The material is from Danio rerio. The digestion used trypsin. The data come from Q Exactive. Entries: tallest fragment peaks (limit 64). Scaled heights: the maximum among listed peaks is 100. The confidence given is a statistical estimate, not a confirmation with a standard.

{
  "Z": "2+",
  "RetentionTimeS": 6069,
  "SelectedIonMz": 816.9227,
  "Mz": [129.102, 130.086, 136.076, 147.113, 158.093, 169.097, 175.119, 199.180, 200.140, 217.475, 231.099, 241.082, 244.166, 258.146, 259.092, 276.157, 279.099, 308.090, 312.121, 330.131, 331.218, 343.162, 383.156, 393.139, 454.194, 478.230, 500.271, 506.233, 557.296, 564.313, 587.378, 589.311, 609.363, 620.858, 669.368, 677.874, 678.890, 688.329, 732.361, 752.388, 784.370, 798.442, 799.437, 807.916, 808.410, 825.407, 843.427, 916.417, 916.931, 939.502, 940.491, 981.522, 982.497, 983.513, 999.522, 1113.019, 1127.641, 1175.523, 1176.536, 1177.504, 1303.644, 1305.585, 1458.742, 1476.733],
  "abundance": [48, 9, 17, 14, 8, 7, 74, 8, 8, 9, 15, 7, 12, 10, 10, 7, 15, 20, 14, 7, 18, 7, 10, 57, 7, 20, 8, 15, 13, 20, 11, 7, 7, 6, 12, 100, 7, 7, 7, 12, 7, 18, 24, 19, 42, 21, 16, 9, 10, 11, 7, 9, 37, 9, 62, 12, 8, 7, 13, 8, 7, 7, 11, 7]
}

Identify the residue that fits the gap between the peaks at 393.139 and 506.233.
The gap amounts to 113.094; the matching residue is leucine or isoleucine (L/I) at residue mass 113.084.

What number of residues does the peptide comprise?
Its length is 13 residues.

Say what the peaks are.
175.12 -> y1, 331.22 -> y2, 589.31 -> y4, 999.52 -> y8, 500.27 -> y8++, 564.31 -> y9++, 620.86 -> y10++, 677.87 -> y11++, 279.10 -> b2, 393.14 -> b3, 506.23 -> b4, 1458.74 -> b12, 158.09 -> y1-NH3, 981.52 -> y8-H2O, 982.50 -> y8-NH3, 669.37 -> y11-NH3++, 478.23 -> a4, 807.92 -> precursor-H2O++, 808.41 -> precursor-NH3++, 231.10 -> internal-EE-CO, 241.08 -> internal-EE-H2O, 259.09 -> internal-EE, 312.12 -> internal-AEE-H2O, 330.13 -> internal-AEE, 343.16 -> internal-DNL, 136.08 -> imm(Y)

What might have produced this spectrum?
YDNLKPIAEEERR
Confidence in the match: 0.99